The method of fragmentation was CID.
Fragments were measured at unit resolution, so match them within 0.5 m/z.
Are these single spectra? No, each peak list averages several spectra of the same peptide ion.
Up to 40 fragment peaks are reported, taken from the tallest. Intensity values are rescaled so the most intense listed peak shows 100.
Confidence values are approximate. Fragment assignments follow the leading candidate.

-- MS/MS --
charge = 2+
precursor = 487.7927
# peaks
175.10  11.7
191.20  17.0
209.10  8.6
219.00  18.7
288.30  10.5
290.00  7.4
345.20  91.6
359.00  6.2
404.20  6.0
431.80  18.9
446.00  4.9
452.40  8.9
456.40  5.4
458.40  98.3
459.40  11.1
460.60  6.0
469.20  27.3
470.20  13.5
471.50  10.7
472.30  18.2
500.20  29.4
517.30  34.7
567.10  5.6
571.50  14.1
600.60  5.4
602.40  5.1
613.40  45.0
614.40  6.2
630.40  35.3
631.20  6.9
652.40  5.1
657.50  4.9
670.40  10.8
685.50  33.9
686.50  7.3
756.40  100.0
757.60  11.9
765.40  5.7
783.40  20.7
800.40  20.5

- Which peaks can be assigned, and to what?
  175.10 -> y1 +R | 288.30 -> y2 +I | 345.20 -> y3 +G | 458.40 -> y4 +L | 571.50 -> y5 +I | 685.50 -> y6 +N | 756.40 -> y7 +A | 452.40 -> y8^2+ +F | 219.00 -> b2 +AF | 290.00 -> b3 +A | 404.20 -> b4 +N | 517.30 -> b5 +I | 630.40 -> b6 +L | 800.40 -> b8 +GI | 500.20 -> b5-NH3 | 613.40 -> b6-NH3 | 670.40 -> b7-NH3 | 783.40 -> b8-NH3 | 191.20 -> a2 | 602.40 -> a6 | 459.40 -> y4 M+1 | 614.40 -> b6-NH3 M+1 | 686.50 -> y6 M+1 | 757.60 -> y7 M+1

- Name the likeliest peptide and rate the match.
  AFANILGIR
Conf.: 99%